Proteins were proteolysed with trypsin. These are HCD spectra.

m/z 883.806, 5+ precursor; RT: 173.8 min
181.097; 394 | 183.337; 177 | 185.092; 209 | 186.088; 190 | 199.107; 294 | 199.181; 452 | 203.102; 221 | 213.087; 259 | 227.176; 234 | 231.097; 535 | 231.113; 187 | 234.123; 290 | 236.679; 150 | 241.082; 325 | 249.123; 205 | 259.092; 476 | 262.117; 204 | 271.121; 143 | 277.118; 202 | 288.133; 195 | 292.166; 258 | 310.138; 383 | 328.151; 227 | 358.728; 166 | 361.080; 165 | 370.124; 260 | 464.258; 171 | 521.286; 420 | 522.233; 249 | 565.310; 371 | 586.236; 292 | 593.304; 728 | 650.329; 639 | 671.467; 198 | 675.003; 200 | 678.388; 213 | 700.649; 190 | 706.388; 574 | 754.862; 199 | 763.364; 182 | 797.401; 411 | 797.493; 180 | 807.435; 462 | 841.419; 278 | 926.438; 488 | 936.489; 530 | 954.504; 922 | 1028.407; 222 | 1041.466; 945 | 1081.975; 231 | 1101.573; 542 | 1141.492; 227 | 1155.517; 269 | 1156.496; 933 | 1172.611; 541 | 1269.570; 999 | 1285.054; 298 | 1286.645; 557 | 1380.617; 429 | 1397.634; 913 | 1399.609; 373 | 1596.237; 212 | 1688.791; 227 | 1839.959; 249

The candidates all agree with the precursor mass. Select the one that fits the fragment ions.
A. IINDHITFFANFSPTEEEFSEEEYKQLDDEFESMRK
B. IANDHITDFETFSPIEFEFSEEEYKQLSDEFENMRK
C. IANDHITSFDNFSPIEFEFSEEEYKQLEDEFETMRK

A. Matched b and y fragment ions: 21 for A, 1 for B and 0 for C.

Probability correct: 99%
Ion assignments: 1269.570 is y10 | 1041.466 is y8 | 1156.496 is y9 | 954.504 is b8 | 1397.634 is y11 | 593.304 is b5 | 650.329 is y5 | 706.388 is b6 | 1286.645 is b11 | 1101.573 is b9 | 1172.611 is b10 | 231.097 is int. TE | 936.489 is b8-H2O | 926.438 is y7 | 259.092 is int. EE | 807.435 is b7 | 199.181 is a2 | 1380.617 is y11-NH3 | 521.286 is y4 | 797.401 is y6 | 181.097 is int. PT-H2O | 310.138 is int. PTE-H2O | 1399.609 is y22++ | 565.310 is a5 | 241.082 is int. EE-H2O | 199.107 is int. PT | 586.236 is int. PTEEE | 234.123 is int. NF-CO | 1155.517 is y18++ | 213.087 is int. TE-H2O | 292.166 is int. YK | 227.176 is b2 | 1081.975 is y17++ | 1688.791 is y13 | 328.151 is int. PTE | 203.102 is int. TE-CO | 185.092 is int. SP | 249.123 is int. TF | 262.117 is int. NF | 277.118 is int. EF | 754.862 is y12-NH3++ | 186.088 is int. AN | 231.113 is int. TF-H2O | 763.364 is y12++